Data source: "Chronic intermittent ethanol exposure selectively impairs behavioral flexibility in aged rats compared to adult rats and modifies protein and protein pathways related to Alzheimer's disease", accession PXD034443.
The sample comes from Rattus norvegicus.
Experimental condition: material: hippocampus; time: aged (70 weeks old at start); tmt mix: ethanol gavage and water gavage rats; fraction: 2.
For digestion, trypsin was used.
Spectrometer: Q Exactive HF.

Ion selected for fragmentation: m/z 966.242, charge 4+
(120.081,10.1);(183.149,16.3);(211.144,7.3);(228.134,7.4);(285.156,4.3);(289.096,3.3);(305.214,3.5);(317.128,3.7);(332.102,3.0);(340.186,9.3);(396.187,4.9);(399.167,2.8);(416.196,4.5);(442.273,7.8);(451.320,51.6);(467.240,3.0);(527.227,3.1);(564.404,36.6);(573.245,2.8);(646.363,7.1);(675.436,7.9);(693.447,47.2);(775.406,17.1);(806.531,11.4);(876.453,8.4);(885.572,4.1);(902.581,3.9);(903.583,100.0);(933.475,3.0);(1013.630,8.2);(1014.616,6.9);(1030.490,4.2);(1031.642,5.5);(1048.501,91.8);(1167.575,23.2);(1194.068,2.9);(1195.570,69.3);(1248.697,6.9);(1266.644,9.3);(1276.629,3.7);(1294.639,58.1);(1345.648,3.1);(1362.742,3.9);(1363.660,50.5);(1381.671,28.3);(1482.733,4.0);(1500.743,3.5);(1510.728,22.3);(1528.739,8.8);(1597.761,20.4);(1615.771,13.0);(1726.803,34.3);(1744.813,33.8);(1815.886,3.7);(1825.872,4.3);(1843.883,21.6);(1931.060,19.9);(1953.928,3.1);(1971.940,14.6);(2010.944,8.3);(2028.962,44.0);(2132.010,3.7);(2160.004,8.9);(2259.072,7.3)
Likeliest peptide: (tmtpro)-HGFETGDFVSFSEVQGMVQLNGC(cam)QPIEIK(tmtpro) [99%]
Modifications: a TMTpro tag on the N-terminus, carbamidomethylation on C23 and a TMTpro tag on K29
Monoisotopic mass: 3860.9363 Da
Share of listed intensity explained: 96%
Cleavages seen: 26 of 28
Protein: Ubiquitin-like modifier-activating enzyme 1 (Uba1, Q5U300)
Organism: Rattus norvegicus
Annotation: [(451.320, "y1"), (564.404, "y2"), (693.447, "y3"), (806.531, "y4"), (903.583, "y5"), (1031.642, "y6"), (1248.697, "y8"), (1362.742, "y9"), (442.273, "b1"), (646.363, "b3"), (775.406, "b4"), (876.453, "b5"), (933.475, "b6"), (467.240, "b6++"), (1048.501, "b7"), (1195.570, "b8"), (1294.639, "b9"), (1381.671, "b10"), (1528.739, "b11"), (1615.771, "b12"), (1744.813, "b13"), (1843.883, "b14"), (1971.940, "b15"), (2028.962, "b16"), (2160.004, "b17"), (2259.072, "b18"), (1194.068, "b19++"), (675.436, "y3-H2O"), (885.572, "y5-H2O"), (1013.630, "y6-H2O"), (1014.616, "y6-NH3"), (1030.490, "b7-H2O"), (1276.629, "b9-H2O"), (1363.660, "b10-H2O"), (1510.728, "b11-H2O"), (1597.761, "b12-H2O"), (1726.803, "b13-H2O"), (1825.872, "b14-H2O"), (1953.928, "b15-H2O"), (2010.944, "b16-H2O"), (1167.575, "a8"), (1266.644, "a9"), (1500.743, "a11"), (1815.886, "a14"), (2132.010, "a17"), (183.149, "internal PI-CO"), (211.144, "internal PI"), (228.134, "internal VQ"), (285.156, "internal VQG"), (289.096, "internal C(cam)Q"), (317.128, "internal QGM"), (332.102, "internal NGC(cam)"), (340.186, "internal PIE"), (416.196, "internal VQGM"), (120.081, "F immonium"), (305.214, "tag ion")]